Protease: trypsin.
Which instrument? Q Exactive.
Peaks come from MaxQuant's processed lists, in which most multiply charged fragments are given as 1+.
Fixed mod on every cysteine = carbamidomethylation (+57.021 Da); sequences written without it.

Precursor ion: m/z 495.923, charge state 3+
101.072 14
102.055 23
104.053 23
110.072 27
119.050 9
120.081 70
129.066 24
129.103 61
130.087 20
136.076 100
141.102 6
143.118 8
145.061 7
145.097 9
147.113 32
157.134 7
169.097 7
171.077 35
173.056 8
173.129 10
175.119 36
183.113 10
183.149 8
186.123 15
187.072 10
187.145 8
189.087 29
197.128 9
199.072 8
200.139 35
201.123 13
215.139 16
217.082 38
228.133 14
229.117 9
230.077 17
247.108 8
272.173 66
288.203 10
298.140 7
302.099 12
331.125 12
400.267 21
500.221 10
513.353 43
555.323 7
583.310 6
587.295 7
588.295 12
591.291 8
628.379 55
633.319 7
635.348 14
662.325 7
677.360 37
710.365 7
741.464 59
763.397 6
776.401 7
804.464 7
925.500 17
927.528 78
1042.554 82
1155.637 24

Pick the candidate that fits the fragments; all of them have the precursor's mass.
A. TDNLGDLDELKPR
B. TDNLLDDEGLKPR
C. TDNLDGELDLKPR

The answer is C. How many b and y ions match? 9 for A, 9 for B and 12 for C.

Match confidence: 99%
Marked peaks:
102.055  immonium E
145.061  int DG-CO
173.056  int DG
175.119  y1
187.072  int GE
189.087  a2
199.072  b2-H2O
200.139  int NL-CO
201.123  int LD-CO
217.082  b2
228.133  int NL
229.117  int LD
230.077  int DN
272.173  y2
302.099  int DGE
331.125  b3
400.267  y3
513.353  y4
628.379  y5
635.348  y11++
741.464  y6
927.528  y8
1042.554  y9
1155.637  y10